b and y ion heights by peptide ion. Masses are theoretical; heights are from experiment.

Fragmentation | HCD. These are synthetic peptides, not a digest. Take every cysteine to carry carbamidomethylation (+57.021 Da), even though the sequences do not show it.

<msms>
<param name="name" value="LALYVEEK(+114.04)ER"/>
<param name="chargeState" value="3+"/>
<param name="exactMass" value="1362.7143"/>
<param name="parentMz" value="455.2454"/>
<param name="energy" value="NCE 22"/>
<mz_values>1066.516 903.453 804.385 689.387 675.342 625.822 590.304 560.344 546.299 533.762 461.276 452.230 402.696 338.175 304.162 298.213 273.653 185.128 175.119</mz_values>
<intensity_values>8 32 37 3 22 51 100 6 15 43 8 18 4 3 10 7 3 43 5</intensity_values>
<label>"y7" "y6" "y5" "b6" "y4" "y9 2+" "y8 2+" "b5" "y3" "y7 2+" "b4" "y6 2+" "y5 2+" "y4 2+" "y2" "b3" "y3 2+" "b2" "y1"</label>
</msms>

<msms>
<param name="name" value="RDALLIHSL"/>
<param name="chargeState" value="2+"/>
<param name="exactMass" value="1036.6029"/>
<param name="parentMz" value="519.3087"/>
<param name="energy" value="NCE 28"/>
<mz_values>906.516 819.484 682.425 569.341 469.277 456.257 453.761 410.245 356.193 272.135 219.134 132.102 110.071</mz_values>
<intensity_values>1 10 100 20 3 3 52 70 26 2 10 3 42</intensity_values>
<label>"b8" "b7" "b6" "b5" "y4" "b4" "b8 2+" "b7 2+" "y3" "b2" "y2" "y1" "Imm-H"</label>
</msms>

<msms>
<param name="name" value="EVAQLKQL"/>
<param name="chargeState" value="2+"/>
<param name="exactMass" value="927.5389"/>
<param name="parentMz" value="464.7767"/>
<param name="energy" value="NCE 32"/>
<mz_values>797.452 700.435 629.398 541.298 501.340 428.214 388.255 315.203 300.155 260.160 229.118 132.102</mz_values>
<intensity_values>14 76 21 7 72 14 100 3 7 59 59 45</intensity_values>
<label>"b7" "y6" "y5" "b5" "y4" "b4" "y3" "y5 2+" "b3" "y2" "b2" "y1"</label>
</msms>

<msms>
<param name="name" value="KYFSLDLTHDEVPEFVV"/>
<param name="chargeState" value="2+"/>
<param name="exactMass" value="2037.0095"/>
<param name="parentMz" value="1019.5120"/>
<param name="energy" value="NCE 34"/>
<mz_values>1448.706 1349.637 1220.595 1105.568 968.509 911.438 867.461 837.904 773.383 754.377 724.856 675.322 639.350 610.801 590.318 439.234 364.223 292.166 217.155</mz_values>
<intensity_values>34 29 9 13 15 21 10 41 14 16 57 100 9 28 23 11 8 15 16</intensity_values>
<label>"b12" "b11" "b10" "b9" "b8" "b15 2+" "b7" "b14 2+" "b13 2+" "b6" "b12 2+" "b11 2+" "b5" "b10 2+" "y5" "b3" "y3" "b2" "y2"</label>
</msms>

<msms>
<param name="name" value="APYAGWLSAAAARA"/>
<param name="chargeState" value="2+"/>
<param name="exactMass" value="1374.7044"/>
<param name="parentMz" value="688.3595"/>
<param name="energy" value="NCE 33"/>
<mz_values>1207.622 1044.558 973.521 916.500 730.421 652.841 646.298 617.337 530.305 460.219 459.267 403.198 388.230 332.160 317.193 246.156 169.097</mz_values>
<intensity_values>45 74 100 36 77 30 8 73 15 10 13 27 10 58 5 4 46</intensity_values>
<label>"y12" "y11" "y10" "y9" "y8" "y13 2+" "b6" "y7" "y6" "b5" "y5" "b4" "y4" "b3" "y3" "y2" "b2"</label>
</msms>

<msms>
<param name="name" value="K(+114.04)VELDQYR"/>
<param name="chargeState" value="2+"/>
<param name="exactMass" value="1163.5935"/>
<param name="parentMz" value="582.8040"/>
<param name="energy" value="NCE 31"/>
<mz_values>922.463 823.394 699.367 694.352 584.340 581.268 471.256 466.241 342.214 338.182 175.119</mz_values>
<intensity_values>27 100 2 24 2 14 7 14 8 3 4</intensity_values>
<label>"y7" "y6" "b5" "y5" "b4" "y4" "b3" "y3" "b2" "y2" "y1"</label>
</msms>

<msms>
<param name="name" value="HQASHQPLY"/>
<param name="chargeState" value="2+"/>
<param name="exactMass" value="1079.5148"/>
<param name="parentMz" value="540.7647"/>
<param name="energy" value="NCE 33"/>
<mz_values>899.448 815.405 689.311 561.253 520.277 450.228 424.194 393.686 392.218 345.159 337.162 295.165 281.130 266.125 182.081</mz_values>
<intensity_values>6 5 70 34 2 33 28 33 41 100 6 19 4 27 19</intensity_values>
<label>"b8" "y7" "b6" "b5" "y4" "b8 2+" "b4" "b7 2+" "y3" "b6 2+" "b3" "y2" "b5 2+" "b2" "y1"</label>
</msms>